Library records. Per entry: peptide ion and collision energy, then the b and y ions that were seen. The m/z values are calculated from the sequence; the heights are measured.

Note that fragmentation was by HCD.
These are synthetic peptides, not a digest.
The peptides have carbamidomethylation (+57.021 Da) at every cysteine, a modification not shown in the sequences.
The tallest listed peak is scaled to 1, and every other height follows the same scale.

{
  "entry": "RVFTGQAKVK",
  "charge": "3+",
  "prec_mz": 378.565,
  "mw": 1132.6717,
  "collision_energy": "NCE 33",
  "peakList": [[403.245, 1.00, "b3"], [256.177, 0.92, "b2"], [246.181, 0.41, "y2"], [561.314, 0.41, "b5"], [147.113, 0.35, "y1"], [445.313, 0.27, "y4"], [504.293, 0.23, "b4"], [374.276, 0.19, "y3"], [689.373, 0.15, "b6"], [630.393, 0.14, "y6"], [760.410, 0.07, "b7"], [223.160, 0.04, "y4++"], [494.290, 0.04, "b9++"], [573.372, 0.04, "y5"], [252.650, 0.02, "b4++"]]
}

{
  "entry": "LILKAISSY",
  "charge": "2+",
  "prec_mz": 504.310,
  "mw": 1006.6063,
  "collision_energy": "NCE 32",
  "peakList": [[781.445, 1.00, "y7"], [182.081, 0.98, "y1"], [227.175, 0.48, "b2"], [269.113, 0.46, "y2"], [539.392, 0.28, "b5"], [668.361, 0.28, "y6"], [652.476, 0.12, "b6"], [356.145, 0.11, "y3"], [894.529, 0.11, "y8"], [739.508, 0.10, "b7"], [340.259, 0.07, "b3"], [826.540, 0.07, "b8"], [468.354, 0.04, "b4"], [540.266, 0.04, "y5"]]
}

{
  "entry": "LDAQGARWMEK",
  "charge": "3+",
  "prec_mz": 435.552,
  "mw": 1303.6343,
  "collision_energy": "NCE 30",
  "peakList": [[596.282, 1.00, "y10++"], [538.769, 0.72, "y9++"], [877.435, 0.43, "y7"], [147.113, 0.27, "y1"], [229.118, 0.22, "b2"], [503.250, 0.22, "y8++"], [439.221, 0.14, "y7++"], [276.155, 0.11, "y2"], [1005.493, 0.07, "y8"], [204.102, 0.05, "y3++"], [407.196, 0.05, "y3"], [820.413, 0.05, "y6"], [593.275, 0.04, "y4"], [300.155, 0.02, "b3"], [410.710, 0.01, "y6++"], [485.235, 0.01, "b5"]]
}

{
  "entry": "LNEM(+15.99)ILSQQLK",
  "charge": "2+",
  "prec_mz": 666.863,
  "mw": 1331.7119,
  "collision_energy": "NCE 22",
  "peakList": [[603.346, 1.00, "y5"], [716.430, 0.90, "y6"], [553.300, 0.45, "y9++"], [228.134, 0.40, "b2"], [617.296, 0.40, "b5"], [829.514, 0.35, "y7"], [1105.592, 0.35, "y9"], [504.212, 0.30, "b4"], [610.321, 0.30, "y10++"], [730.380, 0.30, "b6"], [147.113, 0.25, "y1"], [357.177, 0.25, "b3"], [976.550, 0.25, "y8"], [516.314, 0.20, "y4"], [260.197, 0.15, "y2"], [388.255, 0.15, "y3"], [1186.614, 0.10, "b10"], [817.412, 0.05, "b7"], [1073.530, 0.05, "b9"]]
}

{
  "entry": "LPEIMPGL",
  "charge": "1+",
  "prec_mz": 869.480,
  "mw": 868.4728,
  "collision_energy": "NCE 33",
  "peakList": [[340.187, 1.00, "b3"], [286.176, 0.39, "y3"], [453.271, 0.37, "b4"], [211.144, 0.15, "b2"], [417.217, 0.14, "y4"], [584.311, 0.10, "b5"], [738.385, 0.02, "b7"], [756.396, 0.02, "y7"]]
}

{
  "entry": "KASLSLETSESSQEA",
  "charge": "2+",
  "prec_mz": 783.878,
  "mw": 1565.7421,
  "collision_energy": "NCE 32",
  "peakList": [[729.414, 1.00, "b7"], [1046.536, 0.60, "b10"], [830.462, 0.54, "b8"], [917.494, 0.52, "b9"], [400.255, 0.42, "b4"], [600.372, 0.42, "b6"], [347.156, 0.40, "y3"], [1133.568, 0.36, "b11"], [487.287, 0.26, "b5"], [567.288, 0.22, "b11++"], [739.354, 0.22, "b14++"], [1220.600, 0.22, "b12"], [200.139, 0.14, "b2"], [219.098, 0.14, "y2"], [434.188, 0.12, "y4"]]
}

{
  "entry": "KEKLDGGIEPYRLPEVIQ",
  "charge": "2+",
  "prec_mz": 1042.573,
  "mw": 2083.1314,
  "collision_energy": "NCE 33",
  "peakList": [[147.076, 1.00, "y1"], [386.240, 0.33, "b3"], [258.145, 0.28, "b2"], [614.351, 0.26, "b5"], [260.160, 0.24, "y2"], [863.462, 0.22, "b15++"], [912.996, 0.19, "b16++"], [970.520, 0.17, "b9"], [499.324, 0.16, "b4"], [585.324, 0.16, "y5"], [841.478, 0.16, "b8"], [969.538, 0.16, "b17++"], [728.394, 0.12, "b7"], [671.372, 0.10, "b6"], [854.509, 0.10, "y7"], [693.872, 0.07, "b12++"]]
}

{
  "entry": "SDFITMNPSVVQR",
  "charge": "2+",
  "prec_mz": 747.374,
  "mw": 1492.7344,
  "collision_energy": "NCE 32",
  "peakList": [[685.399, 1.00, "y6"], [1031.530, 0.94, "y9"], [350.135, 0.60, "b3"], [799.442, 0.57, "y7"], [930.483, 0.44, "y8"], [203.066, 0.14, "b2"], [402.246, 0.14, "y3"], [1144.614, 0.14, "y10"], [175.119, 0.11, "y1"], [303.178, 0.08, "y2"], [463.219, 0.06, "b4"], [588.346, 0.06, "y5"], [501.314, 0.04, "y4"], [343.203, 0.03, "y6++"], [695.307, 0.02, "b6"], [809.350, 0.01, "b7"], [1291.683, 0.01, "y11"]]
}

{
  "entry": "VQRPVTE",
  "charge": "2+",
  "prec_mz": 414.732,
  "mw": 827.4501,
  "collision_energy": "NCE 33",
  "peakList": [[729.389, 1.00, "y6"], [601.330, 0.86, "y5"], [148.060, 0.75, "y1"], [580.357, 0.75, "b5"], [249.108, 0.59, "y2"], [384.235, 0.38, "b3"], [681.404, 0.21, "b6"], [228.134, 0.20, "b2"], [481.288, 0.19, "b4"], [445.229, 0.11, "y4"]]
}

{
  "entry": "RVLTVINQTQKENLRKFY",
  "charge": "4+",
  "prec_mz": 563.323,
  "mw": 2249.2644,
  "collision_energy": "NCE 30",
  "peakList": [[569.377, 1.00, "b5"], [784.913, 0.42, "y12++"], [470.309, 0.40, "b4"], [663.862, 0.23, "y10++"], [682.461, 0.17, "b6"], [523.611, 0.13, "y12+++"], [841.455, 0.13, "y13++"], [561.306, 0.12, "y13+++"], [727.891, 0.12, "y11++"], [182.081, 0.09, "y1"], [369.261, 0.09, "b3"], [613.346, 0.09, "y4"], [549.309, 0.06, "y8++"], [796.504, 0.05, "b7"], [329.150, 0.04, "y2"], [641.385, 0.04, "b11++"], [690.404, 0.04, "b17+++"], [256.177, 0.03, "b2"], [341.734, 0.03, "b6++"], [398.756, 0.03, "b7++"], [420.740, 0.03, "y6++"], [442.910, 0.03, "y10+++"], [457.245, 0.03, "y3"], [462.785, 0.03, "b8++"], [485.597, 0.03, "y11+++"], [840.473, 0.03, "y6"], [969.515, 0.03, "y7"], [235.658, 0.01, "b4++"], [485.261, 0.01, "y7++"], [1097.610, 0.01, "y8"]]
}

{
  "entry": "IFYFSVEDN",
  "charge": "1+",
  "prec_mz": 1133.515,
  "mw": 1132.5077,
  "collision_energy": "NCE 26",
  "peakList": [[424.223, 1.00, "b3"], [261.160, 0.71, "b2"], [377.130, 0.23, "y3"], [710.299, 0.22, "y6"], [563.231, 0.20, "y5"], [571.292, 0.20, "b4"], [658.324, 0.19, "b5"], [873.362, 0.17, "y7"], [757.392, 0.15, "b6"], [476.199, 0.14, "y4"], [248.088, 0.13, "y2"], [886.435, 0.10, "b7"], [1001.461, 0.08, "b8"], [133.061, 0.07, "y1"]]
}